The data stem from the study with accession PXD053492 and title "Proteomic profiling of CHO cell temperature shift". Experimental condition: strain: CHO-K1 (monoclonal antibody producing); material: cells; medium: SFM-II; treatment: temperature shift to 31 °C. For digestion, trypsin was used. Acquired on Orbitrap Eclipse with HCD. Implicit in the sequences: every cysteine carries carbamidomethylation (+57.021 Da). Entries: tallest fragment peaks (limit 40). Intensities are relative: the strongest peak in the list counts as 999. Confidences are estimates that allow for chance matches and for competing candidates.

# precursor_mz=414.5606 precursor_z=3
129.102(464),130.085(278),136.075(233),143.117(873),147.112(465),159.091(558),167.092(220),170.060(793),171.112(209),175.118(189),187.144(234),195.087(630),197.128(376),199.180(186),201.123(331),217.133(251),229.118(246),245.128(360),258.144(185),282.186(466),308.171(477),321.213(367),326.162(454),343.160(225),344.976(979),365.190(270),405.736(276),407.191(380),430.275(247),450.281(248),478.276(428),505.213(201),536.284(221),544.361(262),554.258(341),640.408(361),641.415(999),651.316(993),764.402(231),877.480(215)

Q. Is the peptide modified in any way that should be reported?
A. No, none.

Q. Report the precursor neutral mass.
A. From (m/z − 1.00728) × 3 we get 1240.660 Da.

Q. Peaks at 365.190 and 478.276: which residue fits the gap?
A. The residue matching the gap of 113.086 is leucine or isoleucine (L/I), residue mass 113.084.

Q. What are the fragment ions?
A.
ion	m/z
y1	147.112
y3	407.191
y4	554.258
y5	651.316
y5++	326.162
y6	764.402
y7	877.480
y9++	536.284
b2	171.112
b4	365.190
b5	478.276
y1-H2O	129.102
y1-NH3	130.085
y2-H2O	258.144
a2	143.117
a5	450.281
int(GHL)	308.171
int(PFME)	505.213

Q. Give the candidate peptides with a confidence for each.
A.
#1 AVGHLIPFMEK: almost certain

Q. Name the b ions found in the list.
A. b2, b4 and b5.

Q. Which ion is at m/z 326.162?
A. The ion y5++ gives the peak at m/z 326.162; it corresponds to the last 5 residues (PFMEK), charge 2+.

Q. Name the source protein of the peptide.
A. Methionine synthase (Mtr, G3HWD4), residues 731 to 741.

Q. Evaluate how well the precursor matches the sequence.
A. m/z calculated: 414.5619. Resulting error: -3.1 ppm.